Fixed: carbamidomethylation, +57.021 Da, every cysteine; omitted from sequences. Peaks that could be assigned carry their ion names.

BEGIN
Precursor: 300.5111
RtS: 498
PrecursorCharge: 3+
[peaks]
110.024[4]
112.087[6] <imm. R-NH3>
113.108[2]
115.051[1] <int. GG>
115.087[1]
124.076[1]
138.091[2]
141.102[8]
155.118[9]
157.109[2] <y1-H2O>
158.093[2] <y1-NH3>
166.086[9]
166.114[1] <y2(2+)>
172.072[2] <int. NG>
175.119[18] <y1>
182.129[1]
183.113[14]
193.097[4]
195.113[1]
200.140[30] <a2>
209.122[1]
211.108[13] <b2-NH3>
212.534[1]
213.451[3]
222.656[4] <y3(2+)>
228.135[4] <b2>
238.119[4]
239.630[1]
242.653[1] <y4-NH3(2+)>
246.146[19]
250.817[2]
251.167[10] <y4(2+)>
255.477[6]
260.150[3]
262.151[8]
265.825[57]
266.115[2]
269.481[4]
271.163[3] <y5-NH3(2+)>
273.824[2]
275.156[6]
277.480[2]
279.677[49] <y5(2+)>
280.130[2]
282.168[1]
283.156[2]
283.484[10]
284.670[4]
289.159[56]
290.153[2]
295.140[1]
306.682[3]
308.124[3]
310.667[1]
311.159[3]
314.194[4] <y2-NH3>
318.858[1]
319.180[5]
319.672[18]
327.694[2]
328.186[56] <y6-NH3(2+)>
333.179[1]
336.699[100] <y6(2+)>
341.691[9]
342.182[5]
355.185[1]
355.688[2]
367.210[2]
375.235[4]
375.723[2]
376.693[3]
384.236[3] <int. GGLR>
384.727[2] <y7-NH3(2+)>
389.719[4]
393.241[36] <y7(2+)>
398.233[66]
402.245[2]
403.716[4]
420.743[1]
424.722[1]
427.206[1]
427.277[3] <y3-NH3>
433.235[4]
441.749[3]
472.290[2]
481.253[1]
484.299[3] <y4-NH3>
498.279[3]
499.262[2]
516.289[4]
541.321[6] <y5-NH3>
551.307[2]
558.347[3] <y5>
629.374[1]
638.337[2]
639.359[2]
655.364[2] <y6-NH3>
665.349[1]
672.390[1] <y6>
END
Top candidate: NLNGGLRR
Match confidence: very high, 99%
PTMs: none
Formula: C36H66N16O11
Monoisotopic mass: 898.5097 Da
Intensity explained: 46%
Precursor neutral mass: 898.511 Da

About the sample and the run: The sample derives from Homo sapiens. Experimental condition: strain: U2OS; material: cells; method: Q Exactive HF; fraction: F6. Proteins were cut into peptides with trypsin. For these spectra the fragmentation method was HCD.